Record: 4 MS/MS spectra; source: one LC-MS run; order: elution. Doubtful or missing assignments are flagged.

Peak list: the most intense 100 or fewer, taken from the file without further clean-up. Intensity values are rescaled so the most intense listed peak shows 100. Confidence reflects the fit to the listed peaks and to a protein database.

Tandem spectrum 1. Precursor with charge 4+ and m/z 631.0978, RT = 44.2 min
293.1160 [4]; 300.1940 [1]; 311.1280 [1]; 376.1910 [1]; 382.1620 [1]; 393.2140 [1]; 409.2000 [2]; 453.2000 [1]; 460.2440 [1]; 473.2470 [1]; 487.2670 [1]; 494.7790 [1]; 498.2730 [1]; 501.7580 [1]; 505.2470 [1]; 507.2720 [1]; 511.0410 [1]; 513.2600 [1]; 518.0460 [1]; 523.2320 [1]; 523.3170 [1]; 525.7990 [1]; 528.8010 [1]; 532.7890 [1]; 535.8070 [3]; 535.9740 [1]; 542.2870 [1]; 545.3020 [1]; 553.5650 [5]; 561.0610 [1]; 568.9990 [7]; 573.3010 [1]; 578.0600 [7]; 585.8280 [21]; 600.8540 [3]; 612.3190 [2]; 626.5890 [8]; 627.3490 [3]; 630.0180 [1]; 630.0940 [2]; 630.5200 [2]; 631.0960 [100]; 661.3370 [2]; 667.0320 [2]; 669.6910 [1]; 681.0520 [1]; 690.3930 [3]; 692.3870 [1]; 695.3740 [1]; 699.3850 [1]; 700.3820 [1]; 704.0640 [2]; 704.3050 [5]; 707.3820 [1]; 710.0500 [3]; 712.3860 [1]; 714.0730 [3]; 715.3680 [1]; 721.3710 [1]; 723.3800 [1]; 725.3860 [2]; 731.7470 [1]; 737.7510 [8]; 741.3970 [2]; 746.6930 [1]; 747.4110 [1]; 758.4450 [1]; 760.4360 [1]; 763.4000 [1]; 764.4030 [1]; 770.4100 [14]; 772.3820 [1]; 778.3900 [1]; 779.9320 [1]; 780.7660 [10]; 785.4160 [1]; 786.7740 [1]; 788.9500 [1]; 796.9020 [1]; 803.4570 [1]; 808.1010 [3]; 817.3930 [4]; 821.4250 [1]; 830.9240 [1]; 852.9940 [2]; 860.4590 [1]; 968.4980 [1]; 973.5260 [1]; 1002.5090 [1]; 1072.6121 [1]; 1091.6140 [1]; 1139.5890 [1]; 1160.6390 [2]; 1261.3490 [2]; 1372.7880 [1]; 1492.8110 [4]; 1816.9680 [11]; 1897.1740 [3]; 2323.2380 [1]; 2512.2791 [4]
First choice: VLSSKDKTNVKTAFGKIGGHAAEY, high, 99%
Modified residues: none | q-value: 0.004 | Observed mass: 2520.362 Da | Residues whose order the peaks leave open: D6-K7, T8-N9, T12-A13, G18-H20
Peaks accounted for: 293.1160 y2-H2O, 300.1940 b3, 311.1280 y2, 382.1620 y3, 409.2000 y8(2+), 453.2000 y4, 473.2470 y9(2+), 487.2670 b9(2+), 501.7580 y10(2+), 568.9990 b16(3+), 578.0600 y22(4+), 600.8540 b11(2+), 626.5890 precursor-H2O(4+), 631.0960 precursor(4+), 661.3370 y13(2+), 669.6910 y19(3+), 690.3930 b20(3+), 704.3050 y7, 712.3860 y20(3+), 714.0730 b21(3+), 725.3860 y14(2+), 737.7510 b22(3+), 741.3970 y21(3+), 758.4450 b7, 760.4360 b14(2+), 770.4100 y22(3+), 779.9320 b15-H2O(2+), 780.7660 b23(3+), 788.9500 b15(2+), 808.1010 y23(3+), 817.3930 y8, 852.9940 b16(2+), 973.5260 b9, 1002.5090 y10, 1072.6121 b10, 1372.7880 b13, 2323.2380 b23-NH3

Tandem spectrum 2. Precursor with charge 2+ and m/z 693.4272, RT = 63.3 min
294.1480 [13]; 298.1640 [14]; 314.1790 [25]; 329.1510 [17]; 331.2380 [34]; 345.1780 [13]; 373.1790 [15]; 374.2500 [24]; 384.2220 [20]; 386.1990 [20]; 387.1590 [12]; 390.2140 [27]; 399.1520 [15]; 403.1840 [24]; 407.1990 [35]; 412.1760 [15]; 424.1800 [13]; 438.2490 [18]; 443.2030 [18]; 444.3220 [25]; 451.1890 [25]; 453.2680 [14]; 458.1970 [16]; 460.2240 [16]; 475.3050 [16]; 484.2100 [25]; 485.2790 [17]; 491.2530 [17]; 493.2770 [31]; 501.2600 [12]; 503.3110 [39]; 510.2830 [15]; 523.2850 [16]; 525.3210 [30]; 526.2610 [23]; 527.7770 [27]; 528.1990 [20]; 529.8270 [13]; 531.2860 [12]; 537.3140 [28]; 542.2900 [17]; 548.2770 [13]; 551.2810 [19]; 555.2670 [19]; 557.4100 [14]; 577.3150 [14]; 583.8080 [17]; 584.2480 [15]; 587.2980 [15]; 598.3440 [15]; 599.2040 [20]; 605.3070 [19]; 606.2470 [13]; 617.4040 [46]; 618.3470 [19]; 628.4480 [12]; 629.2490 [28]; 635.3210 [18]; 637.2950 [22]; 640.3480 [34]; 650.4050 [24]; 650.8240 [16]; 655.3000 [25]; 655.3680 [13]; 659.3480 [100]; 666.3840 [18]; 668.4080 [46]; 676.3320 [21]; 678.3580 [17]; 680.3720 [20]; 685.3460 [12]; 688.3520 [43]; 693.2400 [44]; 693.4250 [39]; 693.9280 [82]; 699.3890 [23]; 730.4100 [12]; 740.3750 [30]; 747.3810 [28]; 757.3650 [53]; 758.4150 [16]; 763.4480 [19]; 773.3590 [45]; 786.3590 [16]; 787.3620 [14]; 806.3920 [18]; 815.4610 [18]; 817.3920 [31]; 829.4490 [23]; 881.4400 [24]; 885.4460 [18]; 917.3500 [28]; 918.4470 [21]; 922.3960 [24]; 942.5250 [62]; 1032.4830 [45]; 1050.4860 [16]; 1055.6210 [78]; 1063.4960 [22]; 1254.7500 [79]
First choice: SSVEKQVALLKAL, fairly high, 90%
Modified residues: none | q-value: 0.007 | Observed mass: 1384.840 Da | Residues whose order the peaks leave open: S1-E4, K11-A12
Peaks accounted for: 331.2380 y3, 403.1840 b4, 444.3220 y4, 485.2790 int. VEKQ, 531.2860 b5, 557.4100 y5, 628.4480 y6, 659.3480 b6, 693.4250 precursor(2+), 758.4150 b7, 829.4490 b8, 942.5250 b9, 1055.6210 b10, 1254.7500 b12

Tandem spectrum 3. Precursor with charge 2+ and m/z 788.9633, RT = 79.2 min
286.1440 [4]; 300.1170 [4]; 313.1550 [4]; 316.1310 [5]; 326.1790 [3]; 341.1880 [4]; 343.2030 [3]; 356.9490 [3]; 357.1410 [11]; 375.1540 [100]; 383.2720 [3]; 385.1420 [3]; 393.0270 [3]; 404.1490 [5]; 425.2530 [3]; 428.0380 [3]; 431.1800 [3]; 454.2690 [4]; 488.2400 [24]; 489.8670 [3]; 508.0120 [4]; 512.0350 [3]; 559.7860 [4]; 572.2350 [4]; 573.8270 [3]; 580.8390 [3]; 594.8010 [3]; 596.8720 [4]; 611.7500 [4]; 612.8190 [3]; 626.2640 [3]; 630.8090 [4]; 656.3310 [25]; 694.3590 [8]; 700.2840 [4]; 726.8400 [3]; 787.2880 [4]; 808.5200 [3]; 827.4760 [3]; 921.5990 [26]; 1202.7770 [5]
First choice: RLLPALASVPALPSDG, fairly high, 90%
Modified residues: none | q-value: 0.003 | Observed mass: 1575.912 Da | Residues whose order the peaks leave open: R1-V9, P10-A11, P13-G16
Peaks accounted for: 343.2030 int. ALAS, 357.1410 y4-H2O, 375.1540 y4, 488.2400 y5, 656.3310 y7, 921.5990 b9, 1202.7770 b12

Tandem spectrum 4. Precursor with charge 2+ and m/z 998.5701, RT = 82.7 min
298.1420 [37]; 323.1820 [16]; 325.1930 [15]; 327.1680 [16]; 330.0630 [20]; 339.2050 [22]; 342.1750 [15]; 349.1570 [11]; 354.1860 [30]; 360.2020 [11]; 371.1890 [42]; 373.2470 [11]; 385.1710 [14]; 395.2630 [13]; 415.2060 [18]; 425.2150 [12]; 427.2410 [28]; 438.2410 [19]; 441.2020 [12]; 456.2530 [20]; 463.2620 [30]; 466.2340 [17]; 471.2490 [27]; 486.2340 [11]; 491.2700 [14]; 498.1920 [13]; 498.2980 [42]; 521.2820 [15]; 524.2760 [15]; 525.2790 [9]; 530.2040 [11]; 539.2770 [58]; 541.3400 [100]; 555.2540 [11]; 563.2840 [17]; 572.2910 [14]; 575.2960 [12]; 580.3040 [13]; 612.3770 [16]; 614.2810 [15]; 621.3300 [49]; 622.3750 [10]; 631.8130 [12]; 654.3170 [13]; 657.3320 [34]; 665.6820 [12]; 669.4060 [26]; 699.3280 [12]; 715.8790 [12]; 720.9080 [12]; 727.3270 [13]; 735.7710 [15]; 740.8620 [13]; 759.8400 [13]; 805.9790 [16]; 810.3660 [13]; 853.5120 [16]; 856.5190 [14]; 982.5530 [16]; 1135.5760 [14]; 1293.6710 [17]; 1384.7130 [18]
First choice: VVKNEVIAEASPFAPALLQ, low, 55%; or something unlisted, low, 45%
Observed mass: 1995.126 Da
Peaks accounted for: 373.2470 y3, 541.3400 y5, 612.3770 y6, 669.4060 b6, 853.5120 b8, 982.5530 b9

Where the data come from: The sample was sourced from Camelus dromedarius. Seasonal peptidomics of the dromedary camel supraoptic nucleus, part of a study linking hypothalamo-neurohypophyseal system adaptation to summer dehydration. Tissue extracts from summer (n=3) and winter (n=4) animals were pooled by season, fractionated by HPLC, and peptide-containing fractions were characterized by LC-MS/MS for qualitative comparison. Supraoptic nucleus extracted in aqueous 2,5-dihydroxybenzoic acid; extracts pooled by season, fractionated on C18 HPLC (HFBA) every 2 min; selected fractions analysed by nano-LC (PepMap C18, formic acid/acetonitrile) MS/MS on Bruker Impact HD with CaptiveSpray. The sample: run type: fraction series; material: supraoptic nucleus; setting: winter; extract: aqueous 2,5-dihydroxybenzoic acid extract, C18 HPLC fraction. The peptides went into the measurement without being digested by a protease. These spectra were measured on impact HD.